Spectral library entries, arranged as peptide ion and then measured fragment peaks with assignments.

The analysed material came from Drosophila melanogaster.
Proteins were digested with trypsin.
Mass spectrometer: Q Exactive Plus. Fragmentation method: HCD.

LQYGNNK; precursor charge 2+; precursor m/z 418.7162
86.097(1.00)[Imm-L/I] 595.284(0.36)[y5] 131.118(0.33) 71.086(0.21)
242.150(0.21)[b2] 129.103(0.17)[y1-H2O] 149.024(0.15) 85.102(0.15)
63.456(0.14) 147.113(0.13)[y1] 225.124(0.12)[b2-NH3] 84.081(0.11)[Imm-K-NH3]
432.221(0.11)[y4] 353.169(0.09) 175.119(0.08) 706.316(0.07)[y6-NH3]
72.082(0.07) 261.156(0.06)[y2] 70.066(0.05) 130.087(0.05)[y1-NH3]
218.150(0.05) 84.045(0.04)[Imm-Q-NH3] 723.341(0.04)[y6] 60.045(0.04)
97.171(0.03) 110.072(0.03) 400.256(0.03) 101.071(0.03)[Imm-Q]
214.155(0.03)[a2] 127.148(0.03) 89.072(0.03) 136.076(0.03)[Imm-Y]
247.108(0.03) 167.034(0.02) 375.199(0.02)[y3] 576.292(0.02)
208.097(0.02) 409.734(0.02) 288.648(0.02) 74.061(0.02)
102.056(0.02) 578.259(0.02)[y5-NH3] 66.142(0.02) 362.177(0.02)[y6²⁺]
204.135(0.02) 197.128(0.02) 415.194(0.02)[y4-NH3] 560.248(0.02)
244.130(0.01)[y2-NH3] 143.107(0.01) 305.182(0.01) 497.219(0.01)
275.103(0.01) 401.197(0.01) 69.071(0.01) 120.081(0.01)
705.332(0.01) 635.328(0.01) 207.077(0.01) 464.218(0.01)
173.129(0.01) 200.139(0.01) 409.237(0.01) 410.207(0.01)[precursor-NH3²⁺]
Confidence: almost certain, 99%

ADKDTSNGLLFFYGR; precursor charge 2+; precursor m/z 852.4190
129.103(1.00) 1389.683(0.53)[y12] 689.342(0.52)[y5] 1274.656(0.50)[y11]
972.531(0.43)[y8] 1173.606(0.42)[y10] 802.426(0.40)[y6] 759.391(0.39)[y13²⁺]
430.194(0.38)[b4] 843.416(0.37)[precursor-H2O²⁺] 147.113(0.33) 542.273(0.31)[y4]
1086.576(0.30)[y9] 395.204(0.30)[y3] 175.119(0.30)[y1] 232.141(0.29)[y2]
226.119(0.24) 136.076(0.24)[Imm-Y] 120.081(0.19)[Imm-F] 244.129(0.18)[internal DK]
842.910(0.17) 844.405(0.15) 209.129(0.15) 428.287(0.15)
531.243(0.14)[b5] 201.123(0.14) 686.409(0.14) 260.196(0.13)
819.913(0.13) 844.954(0.13) 792.297(0.12) 130.086(0.12)
300.100(0.12) 810.908(0.12) 834.905(0.12) 470.333(0.12)
412.181(0.11)[b4-H2O] 228.134(0.11) 297.155(0.11)[b3-H2O] 557.365(0.11)
656.409(0.10) 785.475(0.10) 183.149(0.10) 244.165(0.10)
1034.544(0.10) 213.123(0.10) 915.508(0.10)[y7] 211.144(0.09)
199.180(0.09) 888.481(0.09) 315.166(0.09)[b3] 913.534(0.09)
199.144(0.09) 1163.584(0.09) 1365.559(0.08) 374.173(0.08)
816.901(0.08)[y14²⁺] 227.139(0.08) 272.105(0.08) 902.418(0.08)[b9]
198.148(0.08) 1162.564(0.08) 159.092(0.08) 216.097(0.08)
Confidence: almost certain, 99%